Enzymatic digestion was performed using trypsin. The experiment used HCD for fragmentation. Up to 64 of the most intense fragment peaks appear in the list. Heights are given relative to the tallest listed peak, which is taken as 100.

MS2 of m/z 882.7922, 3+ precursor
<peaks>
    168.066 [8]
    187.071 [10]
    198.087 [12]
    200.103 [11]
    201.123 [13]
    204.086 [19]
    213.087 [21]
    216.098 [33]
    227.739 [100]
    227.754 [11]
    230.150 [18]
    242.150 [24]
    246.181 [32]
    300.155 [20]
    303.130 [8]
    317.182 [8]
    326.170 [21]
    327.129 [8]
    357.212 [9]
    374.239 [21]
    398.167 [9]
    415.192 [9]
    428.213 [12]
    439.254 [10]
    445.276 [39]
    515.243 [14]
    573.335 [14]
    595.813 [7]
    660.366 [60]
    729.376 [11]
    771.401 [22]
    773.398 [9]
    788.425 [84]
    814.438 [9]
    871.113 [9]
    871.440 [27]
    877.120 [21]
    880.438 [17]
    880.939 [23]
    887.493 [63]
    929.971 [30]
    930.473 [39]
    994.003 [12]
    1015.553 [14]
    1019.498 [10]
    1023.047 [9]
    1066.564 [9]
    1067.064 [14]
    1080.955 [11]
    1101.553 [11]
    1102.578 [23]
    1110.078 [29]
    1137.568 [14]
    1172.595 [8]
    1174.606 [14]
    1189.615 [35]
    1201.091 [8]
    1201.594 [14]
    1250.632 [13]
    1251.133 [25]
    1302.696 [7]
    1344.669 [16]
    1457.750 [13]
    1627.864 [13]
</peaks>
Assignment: ADIQSSSTTKPDILSSQVQSQAQVK
P(correct): 99%
Mods: none; Calculated monoisotopic mass: 2645.3508 Da; Intensity explained: 82%; Cleavages seen: 18 of 24; Residues whose order the peaks leave open: A1-D2, S7-K10, P11-I13
Annotation:
246.181 y2
374.239 y3
445.276 y4
573.335 y5
660.366 y6
788.425 y7
887.493 y8
1015.553 y9
1102.578 y10
1189.615 y11
1302.696 y12
1627.864 y15
814.438 y15 2+
1023.047 y19 2+
1066.564 y20 2+
1110.078 y21 2+
187.071 b2
300.155 b3
428.213 b4
515.243 b5
1019.498 b10
1344.669 b13
1457.750 b14
729.376 b14 2+
880.438 b17 2+
929.971 b18 2+
994.003 b19 2+
1101.553 b21 2+
1201.091 b23 2+
1250.632 b24 2+
357.212 y3-NH3
771.401 y7-NH3
1172.595 y11-NH3
871.440 b17-H2O 2+
877.120 p-NH3 3+
198.087 internal QS-H2O
200.103 internal QA
201.123 internal LS
213.087 internal PD
216.098 internal QS
230.150 internal TK
242.150 internal IQ
303.130 internal QSS
326.170 internal PDI
415.192 internal QSQA
439.254 internal PDIL
880.939 b17 2+ iso1
930.473 b18 2+ iso1
1067.064 y20 2+ iso1
1201.594 b23 2+ iso1
1251.133 b24 2+ iso1